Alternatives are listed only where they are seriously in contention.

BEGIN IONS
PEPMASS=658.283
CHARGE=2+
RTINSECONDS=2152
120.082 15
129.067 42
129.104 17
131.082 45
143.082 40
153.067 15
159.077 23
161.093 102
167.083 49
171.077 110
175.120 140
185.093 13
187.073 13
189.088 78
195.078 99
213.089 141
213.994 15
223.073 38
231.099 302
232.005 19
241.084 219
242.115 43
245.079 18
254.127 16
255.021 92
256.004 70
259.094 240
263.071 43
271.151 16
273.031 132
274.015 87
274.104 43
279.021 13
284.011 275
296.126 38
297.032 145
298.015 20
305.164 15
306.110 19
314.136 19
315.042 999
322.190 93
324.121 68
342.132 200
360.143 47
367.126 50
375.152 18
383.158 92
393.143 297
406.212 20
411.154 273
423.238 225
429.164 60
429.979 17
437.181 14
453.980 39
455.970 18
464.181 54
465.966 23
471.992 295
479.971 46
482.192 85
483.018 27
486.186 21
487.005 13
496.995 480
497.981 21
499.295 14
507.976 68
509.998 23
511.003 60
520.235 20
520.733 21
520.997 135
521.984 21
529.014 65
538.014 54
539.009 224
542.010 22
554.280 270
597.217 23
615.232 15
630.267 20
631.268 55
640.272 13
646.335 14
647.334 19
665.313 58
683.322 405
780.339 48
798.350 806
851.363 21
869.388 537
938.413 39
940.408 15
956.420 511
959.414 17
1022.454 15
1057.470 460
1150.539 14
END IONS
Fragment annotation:
| m/z | ion |
|---|---|
| 175.12 | y1 +R |
| 322.19 | y2 +F |
| 423.24 | y3 +T |
| 554.28 | y4 +M |
| 683.32 | y5 +E |
| 798.35 | y6 +D |
| 869.39 | y7 +A |
| 956.42 | y8 +S |
| 1057.47 | y9 +T |
| 259.09 | b2 +Q(+0.98)E |
| 360.14 | b3 +T |
| 305.16 | y2-NH3 |
| 406.21 | y3-NH3 |
| 665.31 | y5-H2O |
| 780.34 | y6-H2O |
| 938.41 | y8-H2O |
| 520.24 | y9-H2O^2 |
| 241.08 | b2-H2O |
| 342.13 | b3-H2O |
| 429.16 | b4-H2O |
| 615.23 | b6-H2O |
| 231.10 | a2 |
| 131.08 | internal-SA-CO |
| 159.08 | internal-SA |
| 161.09 | internal-TS-CO |
| 171.08 | internal-TS-H2O |
| 187.07 | internal-AD |
| 189.09 | internal-TS |
| 245.08 | internal-DE |
| 274.10 | internal-SAD |
| 375.15 | internal-TSAD |
| 120.08 | imm. F |
| 520.73 | y9-H2O^2 M+1 |
ID: Q(+0.98)ETSADEMTFR
Assignment confidence: confident, 99%
Formula: C53H82N14O23S | Calculated mass: 1314.5398 Da | Share of listed intensity explained: 49% | Precursor neutral mass: 1314.551 Da

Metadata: Species sampled: Homo sapiens. Which fragmentation method? HCD.